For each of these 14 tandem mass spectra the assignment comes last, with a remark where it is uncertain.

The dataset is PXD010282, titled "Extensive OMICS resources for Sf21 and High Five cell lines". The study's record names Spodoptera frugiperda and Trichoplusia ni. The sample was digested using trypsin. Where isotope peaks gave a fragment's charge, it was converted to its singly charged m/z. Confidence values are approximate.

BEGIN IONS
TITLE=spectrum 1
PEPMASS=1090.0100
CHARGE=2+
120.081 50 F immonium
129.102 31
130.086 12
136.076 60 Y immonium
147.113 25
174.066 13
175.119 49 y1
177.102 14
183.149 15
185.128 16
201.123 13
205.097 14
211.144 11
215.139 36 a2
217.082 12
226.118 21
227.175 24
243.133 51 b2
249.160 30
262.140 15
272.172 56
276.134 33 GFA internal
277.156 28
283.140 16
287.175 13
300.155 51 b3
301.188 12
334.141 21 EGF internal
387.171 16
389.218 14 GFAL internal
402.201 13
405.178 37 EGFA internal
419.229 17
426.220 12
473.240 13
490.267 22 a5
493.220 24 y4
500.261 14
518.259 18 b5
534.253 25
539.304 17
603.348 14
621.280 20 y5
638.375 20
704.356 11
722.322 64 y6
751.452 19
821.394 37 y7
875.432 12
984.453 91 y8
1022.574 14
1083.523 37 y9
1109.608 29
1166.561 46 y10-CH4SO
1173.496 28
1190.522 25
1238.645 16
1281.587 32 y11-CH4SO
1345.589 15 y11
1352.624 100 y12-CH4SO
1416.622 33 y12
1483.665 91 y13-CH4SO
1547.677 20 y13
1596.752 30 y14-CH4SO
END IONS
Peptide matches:
1. LEGFALMADM[Oxidation]VYVTQSAC[Carbamidomethyl]R at M+1 - 99%
Molecular formula: C93H148N24O30S3 | Neutral mass: 2178.005 Da (M+1 peak)

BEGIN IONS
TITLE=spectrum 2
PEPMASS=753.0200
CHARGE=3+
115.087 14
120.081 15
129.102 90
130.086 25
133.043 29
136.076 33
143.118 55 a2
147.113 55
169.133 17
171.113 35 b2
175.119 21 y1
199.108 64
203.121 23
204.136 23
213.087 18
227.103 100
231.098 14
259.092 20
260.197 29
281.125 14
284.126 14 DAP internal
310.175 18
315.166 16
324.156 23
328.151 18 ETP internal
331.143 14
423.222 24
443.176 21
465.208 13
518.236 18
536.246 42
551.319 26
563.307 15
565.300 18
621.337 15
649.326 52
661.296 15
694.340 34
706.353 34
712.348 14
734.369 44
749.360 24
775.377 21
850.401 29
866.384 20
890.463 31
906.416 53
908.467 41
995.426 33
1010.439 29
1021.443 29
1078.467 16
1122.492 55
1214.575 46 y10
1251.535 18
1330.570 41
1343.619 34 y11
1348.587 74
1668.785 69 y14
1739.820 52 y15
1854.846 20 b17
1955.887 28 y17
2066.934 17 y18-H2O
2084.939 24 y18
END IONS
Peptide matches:
1. AVETDAPLDEPRDSQETPER at M+2 - 40%
Neutral mass: 2256.038 Da (M+2 peak)

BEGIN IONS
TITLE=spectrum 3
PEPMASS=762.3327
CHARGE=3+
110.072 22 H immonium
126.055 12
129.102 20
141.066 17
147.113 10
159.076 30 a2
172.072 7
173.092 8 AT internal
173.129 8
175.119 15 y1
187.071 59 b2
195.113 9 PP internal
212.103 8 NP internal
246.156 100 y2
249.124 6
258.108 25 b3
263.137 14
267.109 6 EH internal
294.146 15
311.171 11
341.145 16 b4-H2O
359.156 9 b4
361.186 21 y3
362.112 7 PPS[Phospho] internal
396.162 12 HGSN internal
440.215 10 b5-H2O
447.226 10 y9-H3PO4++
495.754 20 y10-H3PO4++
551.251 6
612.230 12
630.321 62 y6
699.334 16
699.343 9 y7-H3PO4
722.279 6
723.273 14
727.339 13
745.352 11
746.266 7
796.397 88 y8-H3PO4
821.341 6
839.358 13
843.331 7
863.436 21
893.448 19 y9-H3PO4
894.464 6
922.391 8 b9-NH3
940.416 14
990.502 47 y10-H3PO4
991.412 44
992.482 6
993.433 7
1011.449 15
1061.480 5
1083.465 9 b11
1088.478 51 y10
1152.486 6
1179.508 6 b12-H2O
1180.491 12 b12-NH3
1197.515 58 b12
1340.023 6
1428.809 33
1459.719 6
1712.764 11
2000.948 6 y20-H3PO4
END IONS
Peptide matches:
1. GEATVQSEHGSNPPPS[Phospho]PATDAR - 99%
Molecular formula: C90H142N29O39P | Protein match: Phosphorylated adapter RNA export protein (LOC118266019, A0A2H1VB50) | Position in protein: 328-349 | Neutral mass: 2283.976 Da

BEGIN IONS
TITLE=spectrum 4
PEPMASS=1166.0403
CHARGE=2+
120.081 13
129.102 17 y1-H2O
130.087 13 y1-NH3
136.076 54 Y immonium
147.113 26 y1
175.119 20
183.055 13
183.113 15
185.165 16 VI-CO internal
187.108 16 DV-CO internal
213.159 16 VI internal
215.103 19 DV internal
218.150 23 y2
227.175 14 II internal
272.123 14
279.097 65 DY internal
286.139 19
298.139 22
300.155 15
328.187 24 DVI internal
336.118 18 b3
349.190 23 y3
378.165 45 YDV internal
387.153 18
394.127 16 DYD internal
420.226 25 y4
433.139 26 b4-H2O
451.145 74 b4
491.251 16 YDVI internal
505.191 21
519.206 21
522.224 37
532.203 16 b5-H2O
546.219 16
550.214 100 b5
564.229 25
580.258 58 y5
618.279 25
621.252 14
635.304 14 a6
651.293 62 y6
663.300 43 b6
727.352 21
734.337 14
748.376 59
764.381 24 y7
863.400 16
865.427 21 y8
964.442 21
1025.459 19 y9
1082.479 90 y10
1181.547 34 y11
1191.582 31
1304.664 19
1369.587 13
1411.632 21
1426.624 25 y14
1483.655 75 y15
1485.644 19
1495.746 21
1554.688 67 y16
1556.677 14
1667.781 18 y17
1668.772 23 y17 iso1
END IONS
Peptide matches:
1. GDYDVIIAGGGMVGC[Carbamidomethyl]TLAC[Carbamidomethyl]AMAK at M+1 - 99%
Molecular formula: C97H160N26O32S4 | Neutral mass: 2330.066 Da (M+1 peak)

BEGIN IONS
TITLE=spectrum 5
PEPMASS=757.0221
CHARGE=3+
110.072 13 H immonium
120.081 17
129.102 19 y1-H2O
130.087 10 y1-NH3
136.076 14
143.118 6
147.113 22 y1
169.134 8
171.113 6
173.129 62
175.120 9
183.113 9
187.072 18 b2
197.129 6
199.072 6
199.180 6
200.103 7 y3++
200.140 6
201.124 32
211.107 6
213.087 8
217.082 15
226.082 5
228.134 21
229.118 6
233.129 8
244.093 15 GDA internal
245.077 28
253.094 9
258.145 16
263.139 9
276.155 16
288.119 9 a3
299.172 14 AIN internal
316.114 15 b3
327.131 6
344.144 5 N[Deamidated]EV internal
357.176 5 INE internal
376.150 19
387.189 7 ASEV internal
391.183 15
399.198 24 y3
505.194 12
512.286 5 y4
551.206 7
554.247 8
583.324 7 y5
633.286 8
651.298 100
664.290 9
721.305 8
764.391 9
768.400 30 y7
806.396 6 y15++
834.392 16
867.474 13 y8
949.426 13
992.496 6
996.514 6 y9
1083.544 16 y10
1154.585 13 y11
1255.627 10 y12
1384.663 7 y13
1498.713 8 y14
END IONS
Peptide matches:
1. AN[Deamidated]EVGDAINETASEVGQAIHDK - 98%
Molecular formula: C93H149N27O39 | Neutral mass: 2268.044 Da

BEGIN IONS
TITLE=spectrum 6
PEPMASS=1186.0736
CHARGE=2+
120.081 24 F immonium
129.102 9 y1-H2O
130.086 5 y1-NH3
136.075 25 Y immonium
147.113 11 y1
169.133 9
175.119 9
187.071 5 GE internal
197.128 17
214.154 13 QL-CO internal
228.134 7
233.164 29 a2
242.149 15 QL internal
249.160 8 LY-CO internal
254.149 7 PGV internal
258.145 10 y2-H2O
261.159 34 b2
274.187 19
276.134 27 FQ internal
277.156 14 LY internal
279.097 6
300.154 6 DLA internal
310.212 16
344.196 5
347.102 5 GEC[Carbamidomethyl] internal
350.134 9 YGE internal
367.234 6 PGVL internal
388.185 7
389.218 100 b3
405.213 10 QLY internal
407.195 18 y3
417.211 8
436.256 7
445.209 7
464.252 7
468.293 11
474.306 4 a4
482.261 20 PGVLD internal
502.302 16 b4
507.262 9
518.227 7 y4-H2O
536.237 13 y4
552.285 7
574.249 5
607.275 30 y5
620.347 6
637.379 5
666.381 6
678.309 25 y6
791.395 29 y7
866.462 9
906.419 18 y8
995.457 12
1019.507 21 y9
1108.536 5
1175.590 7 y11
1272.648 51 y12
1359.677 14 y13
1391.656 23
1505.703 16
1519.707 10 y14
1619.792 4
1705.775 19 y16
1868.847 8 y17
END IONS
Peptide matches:
1. LFQLYGEC[Carbamidomethyl]SPGVLDLAAEMEK at M+1 - 99%
Molecular formula: C105H164N24O34S2 | Neutral mass: 2370.133 Da (M+1 peak)

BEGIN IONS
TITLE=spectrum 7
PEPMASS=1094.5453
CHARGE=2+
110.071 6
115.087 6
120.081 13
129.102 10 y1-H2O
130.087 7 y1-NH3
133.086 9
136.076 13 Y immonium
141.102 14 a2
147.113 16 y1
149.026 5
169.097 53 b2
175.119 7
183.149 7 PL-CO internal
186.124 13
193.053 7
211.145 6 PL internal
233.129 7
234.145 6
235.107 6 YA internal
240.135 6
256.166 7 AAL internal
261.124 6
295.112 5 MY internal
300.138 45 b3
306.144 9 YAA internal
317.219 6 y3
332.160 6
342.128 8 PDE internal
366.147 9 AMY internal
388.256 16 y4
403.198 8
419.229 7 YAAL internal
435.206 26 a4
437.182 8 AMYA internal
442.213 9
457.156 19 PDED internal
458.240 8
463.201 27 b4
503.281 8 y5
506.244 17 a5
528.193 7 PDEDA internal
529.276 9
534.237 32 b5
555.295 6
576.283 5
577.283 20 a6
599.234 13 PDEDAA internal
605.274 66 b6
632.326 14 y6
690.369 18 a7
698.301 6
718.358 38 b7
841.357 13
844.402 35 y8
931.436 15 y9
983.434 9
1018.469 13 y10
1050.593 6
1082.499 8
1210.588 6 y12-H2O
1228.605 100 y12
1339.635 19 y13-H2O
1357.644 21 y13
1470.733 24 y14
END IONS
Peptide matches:
1. PAMYAALLEPLSSPDEDAAVK - 99%
Molecular formula: C97H154N22O33S | Neutral mass: 2187.076 Da

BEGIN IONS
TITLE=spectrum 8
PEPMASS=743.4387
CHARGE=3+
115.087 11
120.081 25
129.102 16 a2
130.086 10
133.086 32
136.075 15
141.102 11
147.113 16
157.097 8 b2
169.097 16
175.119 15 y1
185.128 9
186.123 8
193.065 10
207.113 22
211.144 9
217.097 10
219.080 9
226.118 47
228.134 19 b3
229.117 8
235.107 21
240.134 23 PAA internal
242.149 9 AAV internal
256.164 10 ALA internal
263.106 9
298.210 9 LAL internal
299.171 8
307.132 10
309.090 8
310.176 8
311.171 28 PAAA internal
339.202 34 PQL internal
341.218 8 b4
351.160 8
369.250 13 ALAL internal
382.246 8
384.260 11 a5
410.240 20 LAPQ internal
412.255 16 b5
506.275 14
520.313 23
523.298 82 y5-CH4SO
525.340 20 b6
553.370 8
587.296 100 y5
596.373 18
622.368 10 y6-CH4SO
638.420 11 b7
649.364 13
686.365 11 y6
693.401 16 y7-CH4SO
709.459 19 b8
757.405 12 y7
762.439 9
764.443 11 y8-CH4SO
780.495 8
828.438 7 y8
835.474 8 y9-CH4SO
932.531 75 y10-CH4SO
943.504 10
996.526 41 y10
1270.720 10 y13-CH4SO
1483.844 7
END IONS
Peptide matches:
1. GVALALLALAPQLPAAAVPPAM[Oxidation]R at M+1 - 95%
Molecular formula: C102H175N27O26S | Neutral mass: 2227.294 Da (M+1 peak)

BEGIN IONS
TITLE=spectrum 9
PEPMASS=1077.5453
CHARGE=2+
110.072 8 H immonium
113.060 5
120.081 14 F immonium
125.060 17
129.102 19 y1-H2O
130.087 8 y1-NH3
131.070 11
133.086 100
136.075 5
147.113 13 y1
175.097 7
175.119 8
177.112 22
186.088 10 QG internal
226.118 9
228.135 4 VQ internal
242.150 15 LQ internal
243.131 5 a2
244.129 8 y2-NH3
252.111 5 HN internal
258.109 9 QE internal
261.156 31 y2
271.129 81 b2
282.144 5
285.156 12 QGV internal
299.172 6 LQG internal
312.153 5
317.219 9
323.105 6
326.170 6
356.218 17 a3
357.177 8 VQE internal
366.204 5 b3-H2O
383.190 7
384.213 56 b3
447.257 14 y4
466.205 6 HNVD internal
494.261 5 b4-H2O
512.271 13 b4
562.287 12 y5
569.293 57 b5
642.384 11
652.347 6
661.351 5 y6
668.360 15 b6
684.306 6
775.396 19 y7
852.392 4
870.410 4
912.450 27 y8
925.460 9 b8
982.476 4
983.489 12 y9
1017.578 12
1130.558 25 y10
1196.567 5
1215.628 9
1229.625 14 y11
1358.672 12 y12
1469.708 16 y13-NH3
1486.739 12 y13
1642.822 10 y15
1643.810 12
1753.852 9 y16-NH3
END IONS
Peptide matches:
1. [Formyl]-ELLQGVQEVFAHNVDSVNK - 90%
Molecular formula: C94H148N26O32 | Protein match: Dynactin subunit 2 (LOC118269162, A0A2H1W8L2) | Position in protein: 338-356 | Neutral mass: 2153.076 Da

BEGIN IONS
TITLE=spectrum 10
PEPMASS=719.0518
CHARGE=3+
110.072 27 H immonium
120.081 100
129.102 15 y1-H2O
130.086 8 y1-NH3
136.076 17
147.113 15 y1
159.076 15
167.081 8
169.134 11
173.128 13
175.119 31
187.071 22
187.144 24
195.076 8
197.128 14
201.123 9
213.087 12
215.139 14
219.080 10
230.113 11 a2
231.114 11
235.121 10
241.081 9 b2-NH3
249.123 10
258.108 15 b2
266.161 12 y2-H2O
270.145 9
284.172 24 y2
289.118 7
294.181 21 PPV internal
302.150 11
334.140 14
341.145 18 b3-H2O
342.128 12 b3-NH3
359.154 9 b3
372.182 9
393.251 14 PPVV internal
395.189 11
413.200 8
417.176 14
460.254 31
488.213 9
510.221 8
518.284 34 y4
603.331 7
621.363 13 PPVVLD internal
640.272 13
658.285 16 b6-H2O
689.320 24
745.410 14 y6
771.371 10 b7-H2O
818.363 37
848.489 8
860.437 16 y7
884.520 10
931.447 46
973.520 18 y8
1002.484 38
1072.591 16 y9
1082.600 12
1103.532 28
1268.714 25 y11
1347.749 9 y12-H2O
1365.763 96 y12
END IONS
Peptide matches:
1. QETVSMIPPVVLDVQPHHK at M+1 - 99%
Molecular formula: C96H156N26O28S | Neutral mass: 2154.134 Da (M+1 peak)

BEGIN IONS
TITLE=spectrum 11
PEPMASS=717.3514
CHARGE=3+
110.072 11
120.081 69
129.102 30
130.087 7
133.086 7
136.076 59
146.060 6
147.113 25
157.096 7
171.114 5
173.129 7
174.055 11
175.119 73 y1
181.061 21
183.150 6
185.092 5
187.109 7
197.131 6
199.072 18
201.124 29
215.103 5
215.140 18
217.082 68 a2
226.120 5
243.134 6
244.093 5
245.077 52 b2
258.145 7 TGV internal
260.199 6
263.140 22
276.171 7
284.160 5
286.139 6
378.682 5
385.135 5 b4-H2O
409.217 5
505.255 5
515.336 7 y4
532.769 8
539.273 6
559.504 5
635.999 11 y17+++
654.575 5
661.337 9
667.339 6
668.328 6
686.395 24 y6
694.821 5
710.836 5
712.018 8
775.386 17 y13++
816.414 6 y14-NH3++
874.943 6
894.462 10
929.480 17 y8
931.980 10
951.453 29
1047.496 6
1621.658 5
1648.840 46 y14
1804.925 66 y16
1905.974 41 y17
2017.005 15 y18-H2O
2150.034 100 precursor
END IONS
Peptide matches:
1. DETGVVINIIENEGNNIIR plus a calcium ion in place of two protons (+37.947 Da), site not determined - 40%
Neutral mass: 2149.032 Da

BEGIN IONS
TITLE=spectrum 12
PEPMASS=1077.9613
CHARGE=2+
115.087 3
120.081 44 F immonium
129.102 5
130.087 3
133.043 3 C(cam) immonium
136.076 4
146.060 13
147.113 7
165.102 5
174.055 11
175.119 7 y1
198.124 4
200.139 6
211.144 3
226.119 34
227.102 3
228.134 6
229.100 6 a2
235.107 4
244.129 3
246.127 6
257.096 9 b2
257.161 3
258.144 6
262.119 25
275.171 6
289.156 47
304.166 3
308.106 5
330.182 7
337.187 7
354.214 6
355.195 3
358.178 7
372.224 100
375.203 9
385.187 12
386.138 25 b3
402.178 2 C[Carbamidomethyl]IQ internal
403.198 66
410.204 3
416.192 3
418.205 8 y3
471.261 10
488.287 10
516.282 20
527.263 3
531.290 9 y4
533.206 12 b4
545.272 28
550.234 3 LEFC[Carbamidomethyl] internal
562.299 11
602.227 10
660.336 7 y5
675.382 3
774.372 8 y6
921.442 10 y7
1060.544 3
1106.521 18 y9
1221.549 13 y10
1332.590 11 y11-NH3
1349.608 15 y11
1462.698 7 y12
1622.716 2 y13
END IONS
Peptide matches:
1. C[Pyro-carbamidomethyl]LEFC[Carbamidomethyl]IQDGQFNELENR - 75%
Neutral mass: 2153.908 Da

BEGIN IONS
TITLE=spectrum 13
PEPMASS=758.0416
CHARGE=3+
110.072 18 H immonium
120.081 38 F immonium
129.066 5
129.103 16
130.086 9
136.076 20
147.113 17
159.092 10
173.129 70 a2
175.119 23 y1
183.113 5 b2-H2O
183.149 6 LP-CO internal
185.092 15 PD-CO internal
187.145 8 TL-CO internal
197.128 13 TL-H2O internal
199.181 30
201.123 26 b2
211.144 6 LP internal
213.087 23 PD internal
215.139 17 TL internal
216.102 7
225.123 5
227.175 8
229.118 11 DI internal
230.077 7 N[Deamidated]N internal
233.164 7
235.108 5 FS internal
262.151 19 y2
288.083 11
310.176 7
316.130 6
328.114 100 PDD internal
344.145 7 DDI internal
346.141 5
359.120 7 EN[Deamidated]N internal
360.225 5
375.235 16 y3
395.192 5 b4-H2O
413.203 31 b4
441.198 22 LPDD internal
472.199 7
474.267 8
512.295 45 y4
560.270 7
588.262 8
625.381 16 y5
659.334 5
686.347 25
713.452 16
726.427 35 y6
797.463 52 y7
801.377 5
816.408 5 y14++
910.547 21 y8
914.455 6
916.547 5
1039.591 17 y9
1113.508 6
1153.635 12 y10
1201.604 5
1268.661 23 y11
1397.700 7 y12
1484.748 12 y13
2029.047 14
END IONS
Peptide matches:
1. SLPDDIFSEN[Deamidated]NELATLHISR - 95%
2. SLPDDIFSENN[Deamidated]ELATLHISR - 5%
Molecular formula: C98H154N26O36 | Neutral mass: 2271.103 Da

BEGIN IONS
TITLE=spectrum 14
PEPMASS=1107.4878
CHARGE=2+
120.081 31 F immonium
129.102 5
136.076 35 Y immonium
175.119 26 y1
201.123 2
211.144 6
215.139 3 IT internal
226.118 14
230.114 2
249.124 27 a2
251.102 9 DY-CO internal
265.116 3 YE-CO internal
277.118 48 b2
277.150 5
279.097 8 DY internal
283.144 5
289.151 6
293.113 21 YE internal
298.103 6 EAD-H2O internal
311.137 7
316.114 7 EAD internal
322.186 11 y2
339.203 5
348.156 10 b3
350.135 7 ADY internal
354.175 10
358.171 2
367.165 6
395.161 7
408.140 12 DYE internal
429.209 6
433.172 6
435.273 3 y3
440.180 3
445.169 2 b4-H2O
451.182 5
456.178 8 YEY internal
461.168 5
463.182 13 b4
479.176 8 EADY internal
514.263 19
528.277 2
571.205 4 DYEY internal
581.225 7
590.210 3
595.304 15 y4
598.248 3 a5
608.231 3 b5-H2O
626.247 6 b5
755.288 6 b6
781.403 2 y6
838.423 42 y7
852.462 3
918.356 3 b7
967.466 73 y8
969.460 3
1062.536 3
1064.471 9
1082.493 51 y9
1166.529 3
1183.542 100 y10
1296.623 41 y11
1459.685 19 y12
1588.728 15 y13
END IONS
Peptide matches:
1. FEADYEYITN[Deamidated]EGSVC[Carbamidomethyl]IFR - 99%
Molecular formula: C99H140N22O34S | Neutral mass: 2212.961 Da